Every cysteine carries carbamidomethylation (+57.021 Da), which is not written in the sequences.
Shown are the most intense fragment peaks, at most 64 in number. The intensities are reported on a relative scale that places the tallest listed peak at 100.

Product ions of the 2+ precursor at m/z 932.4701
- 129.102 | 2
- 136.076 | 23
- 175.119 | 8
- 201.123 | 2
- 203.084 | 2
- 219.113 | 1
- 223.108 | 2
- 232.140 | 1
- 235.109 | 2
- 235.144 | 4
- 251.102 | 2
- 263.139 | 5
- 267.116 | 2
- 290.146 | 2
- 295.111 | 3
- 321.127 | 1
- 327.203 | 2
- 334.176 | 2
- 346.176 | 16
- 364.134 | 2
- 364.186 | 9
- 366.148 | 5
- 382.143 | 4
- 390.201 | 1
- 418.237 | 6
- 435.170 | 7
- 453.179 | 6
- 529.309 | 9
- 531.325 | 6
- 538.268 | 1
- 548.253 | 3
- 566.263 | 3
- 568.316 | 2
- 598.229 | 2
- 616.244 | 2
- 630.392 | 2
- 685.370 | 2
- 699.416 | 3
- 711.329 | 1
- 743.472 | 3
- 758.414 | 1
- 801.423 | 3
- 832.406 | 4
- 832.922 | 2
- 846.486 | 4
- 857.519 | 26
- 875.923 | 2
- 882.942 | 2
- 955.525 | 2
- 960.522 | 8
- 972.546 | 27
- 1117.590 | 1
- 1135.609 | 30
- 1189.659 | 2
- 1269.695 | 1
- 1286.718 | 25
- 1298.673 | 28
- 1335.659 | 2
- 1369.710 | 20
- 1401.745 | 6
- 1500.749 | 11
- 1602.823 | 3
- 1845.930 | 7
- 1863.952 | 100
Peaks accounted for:
175.12: y1 +R
290.15: y2 +D
418.24: y3 +K
531.33: y4 +L
630.39: y5 +V
743.47: y6 +L
857.52: y7 +N
972.55: y8 +N[+0.9840]
1135.61: y9 +Y
1298.67: y10 +Y
1369.71: y11 +A
1500.75: y12 +M
832.41: y13²⁺ +Y
875.92: y14²⁺ +S
201.12: b2 +LS
364.19: b3 +Y
566.26: b5 +MA
955.53: y8-NH3
1117.59: y9-H2O
346.18: b3-H2O
548.25: b5-H2O
538.27: a5
203.08: MA internal
223.11: SY-CO internal
235.11: AY internal
251.10: SY internal
267.12: YM-CO internal
295.11: YM internal
327.20: NLV internal
364.13: SYM-H2O internal
366.15: YMA internal
382.14: SYM internal
453.18: SYMA internal
136.08: imm. Y
Likeliest peptide: LSYMAYYN[+0.9840]NLVLKDR
Confidence: high
PTMs: deamidation on N8
Formula: C85H130N20O25S
Mass error: +1.1 ppm
Matched intensity: 56%
Backbone bonds with an ion: 14 of 14
From protein: Vitellogenin (NEMVEDRAFT_v1g205229, A7S177)
Location: 677-691
Protein's organism: Nematostella vectensis
Stretches of unproven order: none

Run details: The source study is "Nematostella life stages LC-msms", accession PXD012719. The sample derives from Nematostella vectensis. The sample was digested using trypsin. Recorded on Q Exactive. These are deconvoluted peaks, so an ion of higher charge, the precursor included, can appear at its 1+ m/z.